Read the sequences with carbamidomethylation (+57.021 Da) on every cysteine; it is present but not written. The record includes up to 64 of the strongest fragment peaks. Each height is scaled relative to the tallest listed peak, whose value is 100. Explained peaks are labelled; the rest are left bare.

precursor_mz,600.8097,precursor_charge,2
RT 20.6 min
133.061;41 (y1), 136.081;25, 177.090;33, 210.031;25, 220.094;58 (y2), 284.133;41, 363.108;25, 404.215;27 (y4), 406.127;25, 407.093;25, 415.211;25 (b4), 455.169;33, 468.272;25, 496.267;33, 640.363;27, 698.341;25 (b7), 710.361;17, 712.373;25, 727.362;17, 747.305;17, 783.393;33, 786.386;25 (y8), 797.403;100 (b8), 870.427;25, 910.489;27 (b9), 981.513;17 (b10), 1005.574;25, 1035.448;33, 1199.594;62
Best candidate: VVTDPDAVLASN (99%)
Mods: none
Elemental formula: C51H85N13O20
Theoretical neutral mass: 1199.6034 Da
Precursor mass error: +1.2 ppm
Matched intensity: 38%
Bond coverage: 6 of 11
Termini: one end was not made by the enzyme
Stretches of unproven order: V1-D4, P5-A7

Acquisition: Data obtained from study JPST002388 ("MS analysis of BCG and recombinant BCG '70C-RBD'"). Experimental condition: organism: Mycobacterium bovis BCG; medium: Sauton medium; extract: SDS-PAGE gel band, in-gel trypsin digest. Proteolysis was carried out with trypsin. Mass spectrometer: TripleTOF 5600.